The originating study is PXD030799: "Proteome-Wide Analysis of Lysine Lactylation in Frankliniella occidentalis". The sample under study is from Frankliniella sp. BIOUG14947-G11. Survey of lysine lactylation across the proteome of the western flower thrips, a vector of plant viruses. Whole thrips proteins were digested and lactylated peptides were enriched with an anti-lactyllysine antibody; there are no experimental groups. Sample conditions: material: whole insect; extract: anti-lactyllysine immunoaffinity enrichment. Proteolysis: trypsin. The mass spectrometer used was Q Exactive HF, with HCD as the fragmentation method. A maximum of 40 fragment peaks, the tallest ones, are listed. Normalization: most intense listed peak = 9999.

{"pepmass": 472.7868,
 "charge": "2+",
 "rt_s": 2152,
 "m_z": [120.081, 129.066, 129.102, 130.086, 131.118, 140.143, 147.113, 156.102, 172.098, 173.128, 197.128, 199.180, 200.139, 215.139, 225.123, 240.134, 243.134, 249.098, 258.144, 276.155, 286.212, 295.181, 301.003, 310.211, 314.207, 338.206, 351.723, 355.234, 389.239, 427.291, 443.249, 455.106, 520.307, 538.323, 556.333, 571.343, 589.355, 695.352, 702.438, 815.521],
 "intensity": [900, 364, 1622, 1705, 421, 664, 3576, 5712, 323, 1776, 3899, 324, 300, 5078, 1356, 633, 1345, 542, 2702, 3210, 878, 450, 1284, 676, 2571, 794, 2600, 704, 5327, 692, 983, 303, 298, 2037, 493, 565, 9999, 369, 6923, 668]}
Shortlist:
* ELIK[Lactyl]IEK - 75%
Precursor neutral mass: 943.559 Da
Peak labels:
  129.102 y(1)-18
  130.086 y(1)-17
  147.113 y(1)
  215.139 a(2)
  225.123 b(2)-18
  243.134 b(2)
  258.144 y(2)-18
  276.155 y(2)
  286.212 int(IK[Lactyl]-28)
  295.181 y(4)^2
  314.207 int(IK[Lactyl])
  338.206 b(3)-18
  351.723 y(5)^2
  389.239 y(3)
  427.291 int(LIK[Lactyl])
  443.249 int(K[Lactyl]IE)
  538.323 b(4)-18
  556.333 b(4)
  571.343 y(4)-18
  589.355 y(4)
  702.438 y(5)
  815.521 y(6)